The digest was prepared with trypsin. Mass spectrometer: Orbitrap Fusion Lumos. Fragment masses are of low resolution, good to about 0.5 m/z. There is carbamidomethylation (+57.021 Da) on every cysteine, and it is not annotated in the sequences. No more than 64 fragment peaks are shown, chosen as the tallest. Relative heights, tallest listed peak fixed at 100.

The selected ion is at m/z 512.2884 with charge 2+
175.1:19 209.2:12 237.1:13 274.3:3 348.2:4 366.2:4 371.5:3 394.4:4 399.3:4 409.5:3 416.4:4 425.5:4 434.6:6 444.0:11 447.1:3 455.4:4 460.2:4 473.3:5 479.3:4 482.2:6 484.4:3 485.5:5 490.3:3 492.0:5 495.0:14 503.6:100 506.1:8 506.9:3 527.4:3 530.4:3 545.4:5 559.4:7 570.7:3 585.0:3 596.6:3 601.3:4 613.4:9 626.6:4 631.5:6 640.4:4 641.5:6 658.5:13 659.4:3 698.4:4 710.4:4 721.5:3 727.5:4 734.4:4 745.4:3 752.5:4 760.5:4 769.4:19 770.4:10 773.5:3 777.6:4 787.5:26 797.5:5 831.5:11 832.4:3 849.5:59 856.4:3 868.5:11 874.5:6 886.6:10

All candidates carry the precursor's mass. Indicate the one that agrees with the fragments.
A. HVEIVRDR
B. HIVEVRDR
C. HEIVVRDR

A (HVEIVRDR). b and y ion matches: 13 for A, 9 for B and 8 for C.

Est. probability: 0.99
Matched peaks: {"y1": 175.1, "y4": 545.4, "y5": 658.5, "y6": 787.5, "y7": 886.6, "y7²⁺": 444.0, "b2": 237.1, "b3": 366.2, "b4": 479.3, "b6": 734.4, "b7": 849.5, "y4-H2O": 527.4, "y5-H2O": 640.4, "y5-NH3": 641.5, "y6-H2O": 769.4, "y7-H2O": 868.5, "b3-H2O": 348.2, "b7-H2O": 831.5, "a2": 209.2, "parent-H2O²⁺": 503.6, "y5+i": 659.4, "b7-H2O+i": 832.4}